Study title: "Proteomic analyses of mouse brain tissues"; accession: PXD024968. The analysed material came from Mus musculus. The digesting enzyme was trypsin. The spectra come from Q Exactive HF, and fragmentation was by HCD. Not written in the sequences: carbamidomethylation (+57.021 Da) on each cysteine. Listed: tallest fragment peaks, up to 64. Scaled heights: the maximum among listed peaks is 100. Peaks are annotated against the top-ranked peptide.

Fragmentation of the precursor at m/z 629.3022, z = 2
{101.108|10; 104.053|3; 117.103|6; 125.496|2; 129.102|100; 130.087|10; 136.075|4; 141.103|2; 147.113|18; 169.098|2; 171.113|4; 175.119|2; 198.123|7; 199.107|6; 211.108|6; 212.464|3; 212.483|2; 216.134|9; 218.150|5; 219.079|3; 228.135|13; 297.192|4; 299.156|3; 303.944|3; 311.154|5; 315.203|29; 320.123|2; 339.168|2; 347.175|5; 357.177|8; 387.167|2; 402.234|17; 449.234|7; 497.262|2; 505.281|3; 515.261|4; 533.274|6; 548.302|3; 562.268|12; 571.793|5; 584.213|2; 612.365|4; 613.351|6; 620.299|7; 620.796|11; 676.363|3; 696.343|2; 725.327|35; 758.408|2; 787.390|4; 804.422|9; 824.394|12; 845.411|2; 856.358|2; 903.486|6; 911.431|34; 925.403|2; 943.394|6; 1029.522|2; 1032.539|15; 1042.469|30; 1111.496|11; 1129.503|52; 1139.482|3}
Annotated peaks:
ion	m/z
y1 +K	147.113
y2 +A	218.150
y3 +P	315.203
y4 +S	402.234
y5 +C	562.268
y6 +Y	725.327
y7 +V	824.394
y8 +S	911.431
y9 +M	1042.469
y10 +S	1129.503
b2 +KS	216.134
b3 +M	347.175
b5 +SV	533.274
b6 +Y	696.343
b8 +CS	943.394
b10 +PA	1111.496
y1-H2O	129.102
y1-NH3	130.087
y3-H2O	297.192
b2-H2O	198.123
b2-NH3	199.107
b5-H2O	515.261
a1	101.108
a5	505.281
p-H2O^2	620.299
p-NH3^2	620.796
PA-CO internal	141.103
PA internal	169.098
SM internal	219.079
M immonium	104.053
Y immonium	136.075
Assignment: KSMSVYCSPAK (99%)
Formula: C53H88N14O17S2
Precursor error: +0.4 ppm
Explained intensity: 76%
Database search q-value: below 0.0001
Observed mass: 1256.590 Da
Order not fixed by the main ion series: none